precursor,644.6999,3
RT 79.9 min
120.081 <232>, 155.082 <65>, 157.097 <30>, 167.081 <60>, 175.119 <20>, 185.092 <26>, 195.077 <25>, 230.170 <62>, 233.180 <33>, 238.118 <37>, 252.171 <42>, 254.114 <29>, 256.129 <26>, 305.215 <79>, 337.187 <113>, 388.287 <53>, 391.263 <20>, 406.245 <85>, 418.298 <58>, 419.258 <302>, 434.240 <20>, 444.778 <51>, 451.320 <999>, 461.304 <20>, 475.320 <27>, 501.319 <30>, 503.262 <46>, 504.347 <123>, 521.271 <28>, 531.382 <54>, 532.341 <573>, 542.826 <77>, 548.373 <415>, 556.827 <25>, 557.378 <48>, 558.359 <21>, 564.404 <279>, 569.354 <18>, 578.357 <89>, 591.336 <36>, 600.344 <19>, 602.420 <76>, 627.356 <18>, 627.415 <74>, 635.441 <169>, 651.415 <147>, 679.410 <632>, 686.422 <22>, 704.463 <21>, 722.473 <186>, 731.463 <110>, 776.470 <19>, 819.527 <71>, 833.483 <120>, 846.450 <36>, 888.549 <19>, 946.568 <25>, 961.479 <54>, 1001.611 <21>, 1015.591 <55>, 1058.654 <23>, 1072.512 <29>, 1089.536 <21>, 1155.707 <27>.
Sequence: [TMTpro]-NLFPGLS[Phospho]PSALK[TMTpro], near certain
Modifications: a TMTpro tag on the N-terminus, phosphorylation on S7 and a TMTpro tag on K12; Precursor error: +0.0 ppm; Backbone bonds with an ion: 11 of 11; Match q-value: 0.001; Protein match: 182 kDa tankyrase-1-binding protein (TNKS1BP1, Q9C0C2); Residues: 1646-1657; Organism: Homo sapiens
Ion assignments:
120.081 immonium F
155.082 internal PG
157.097 internal PS-CO
167.081 internal PS-H2O
185.092 internal PS
238.118 internal PSA-H2O
256.129 internal PSA
305.215 tag ion
391.263 a_1
419.258 b_1
444.778 y_6-H3PO4^2+
451.320 y_1
501.319 y_7-H3PO4^2+
504.347 a_2
532.341 b_2
564.404 y_2
578.357 y_9-H3PO4^2+
635.441 y_3
651.415 a_3
679.410 b_3
704.463 y_4-H2O
722.473 y_4
776.470 b_4
819.527 y_5
833.483 b_5
888.549 y_6-H3PO4
946.568 b_6
1015.591 b_7-H3PO4
1058.654 y_8-H3PO4
1155.707 y_9-H3PO4

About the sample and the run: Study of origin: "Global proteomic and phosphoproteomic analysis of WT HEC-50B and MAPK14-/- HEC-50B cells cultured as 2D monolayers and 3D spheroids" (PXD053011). Taxon: Homo sapiens. Sample conditions: strain: HEC-50B; material: cells; time: 12 days culture; extract: phosphopeptides (Fe-NTA enrichment); mixed conditions: wild type and MAPK14 knockout, 2D monolayer and 3D spheroid; fraction: 3. Peptides were generated by digestion with trypsin. How were the spectra acquired? On Orbitrap Exploris 480, using HCD.